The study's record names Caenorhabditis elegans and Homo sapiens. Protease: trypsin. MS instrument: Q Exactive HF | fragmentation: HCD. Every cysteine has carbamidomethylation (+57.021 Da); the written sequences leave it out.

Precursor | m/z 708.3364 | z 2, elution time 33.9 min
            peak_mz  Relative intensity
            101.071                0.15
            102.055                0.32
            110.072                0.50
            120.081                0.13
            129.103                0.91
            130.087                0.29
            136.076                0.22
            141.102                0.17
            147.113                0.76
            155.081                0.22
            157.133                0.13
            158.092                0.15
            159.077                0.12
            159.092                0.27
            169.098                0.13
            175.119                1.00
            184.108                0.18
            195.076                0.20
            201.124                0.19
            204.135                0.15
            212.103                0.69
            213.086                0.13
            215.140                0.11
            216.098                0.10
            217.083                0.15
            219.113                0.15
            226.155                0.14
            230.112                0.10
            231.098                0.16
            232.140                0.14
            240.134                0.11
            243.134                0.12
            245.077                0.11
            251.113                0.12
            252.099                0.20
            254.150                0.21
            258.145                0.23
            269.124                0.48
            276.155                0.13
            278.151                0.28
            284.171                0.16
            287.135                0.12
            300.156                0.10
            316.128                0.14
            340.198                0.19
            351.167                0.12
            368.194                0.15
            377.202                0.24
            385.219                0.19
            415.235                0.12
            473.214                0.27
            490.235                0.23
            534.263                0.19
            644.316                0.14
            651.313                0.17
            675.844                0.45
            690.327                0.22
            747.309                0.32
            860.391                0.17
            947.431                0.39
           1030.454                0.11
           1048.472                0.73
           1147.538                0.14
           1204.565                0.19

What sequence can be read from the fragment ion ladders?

Neutral mass 1414.658 Da (precursor m/z 708.3364, 2+).

From a start of water plus a proton (19.018), the y ions read from the C-terminal end:
y1 147.113: +128.095 = K
y2 284.171: +137.058 = H
y3 385.219: +101.048 = T
y? 747.309: +362.090 = residues not identified by this step
y? 860.391: +113.082 = L/I
y? 947.431: +87.040 = S
y? 1048.472: +101.041 = T
y? 1147.538: +99.066 = V
y? 1204.565: +57.027 = G
Subtracting the last y ion from MH+: 211.10 = maybe N + P; order not shown

Reading the b ions from the N-terminus, with a proton (1.007) as the start:
b2 212.103: +211.096 = maybe N + P; order not shown
b3 269.124: +57.021 = G
b4 368.194: +99.070 = V

What the steps support is (211.096 Da)GVTSL(362.090 Da)THK; they leave the rest open. Leu and Ile weigh the same, so both are written L.

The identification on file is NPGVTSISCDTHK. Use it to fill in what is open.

Gap 211.096 -> NP (211.096)
Gap 362.090 -> SC(+57.02)D (362.090)
The whole peptide comes to 1414.651 Da, against 1414.658 measured.

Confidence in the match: very high, 99%
Assignments:
110.072	imm(H)
129.103	y1-H2O
130.087	y1-NH3
147.113	y1
155.081	int(PG)
184.108	a2
195.076	b2-NH3
201.124	int(VT)
212.103	b2
217.083	int(DT)
240.134	int(GVT-H2O)
251.113	b3-H2O
252.099	b3-NH3
254.150	int(PGV)
258.145	int(GVT)
269.124	b3
284.171	y2
340.198	a4
351.167	b4-NH3
368.194	b4
385.219	y3
651.313	y12++
747.309	y6
860.391	y7
947.431	y8
1030.454	y9-H2O
1048.472	y9
1147.538	y10
1204.565	y11